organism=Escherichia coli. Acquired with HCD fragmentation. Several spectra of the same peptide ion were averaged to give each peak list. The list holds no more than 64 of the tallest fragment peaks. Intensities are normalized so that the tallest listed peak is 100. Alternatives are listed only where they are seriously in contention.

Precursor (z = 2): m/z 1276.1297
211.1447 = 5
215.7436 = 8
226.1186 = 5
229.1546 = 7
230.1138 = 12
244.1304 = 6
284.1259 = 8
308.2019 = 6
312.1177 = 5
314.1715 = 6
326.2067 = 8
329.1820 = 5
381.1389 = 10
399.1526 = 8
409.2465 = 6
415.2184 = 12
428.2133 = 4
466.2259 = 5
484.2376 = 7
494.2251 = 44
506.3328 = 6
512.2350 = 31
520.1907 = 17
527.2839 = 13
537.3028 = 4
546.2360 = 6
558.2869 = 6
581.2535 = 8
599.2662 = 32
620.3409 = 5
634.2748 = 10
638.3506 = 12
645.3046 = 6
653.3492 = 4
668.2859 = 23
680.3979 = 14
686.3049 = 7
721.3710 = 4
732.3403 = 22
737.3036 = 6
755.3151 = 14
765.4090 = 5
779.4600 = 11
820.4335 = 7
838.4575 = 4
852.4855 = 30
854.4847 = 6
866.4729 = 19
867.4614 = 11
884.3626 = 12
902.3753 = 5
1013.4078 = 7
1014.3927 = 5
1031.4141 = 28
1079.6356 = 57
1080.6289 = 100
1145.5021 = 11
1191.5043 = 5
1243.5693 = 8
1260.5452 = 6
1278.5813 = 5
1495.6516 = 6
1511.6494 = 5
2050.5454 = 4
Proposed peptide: E(pyro)AESISSSEEIVPN(deam)SVEQKHIQK, probability 85%
PTMs: cyclisation to pyroglutamate on E1 and deamidation on N14 | Elemental formula: C108H175N29O42 | Order taken from the database: E1-E3, S8-E9, I11-V12, P13-K23
Annotated peaks:
284.1259: a3
312.1177: b3
381.1389: b4-H2O
399.1526: b4
484.2376: a5
494.2251: b5-H2O
512.2350: b5
581.2535: b6-H2O
599.2662: b6
668.2859: b7-H2O
686.3049: b7
755.3151: b8-H2O
884.3626: b9-H2O
902.3753: b9
1013.4078: b10-H2O
1031.4141: b10
1243.5693: b12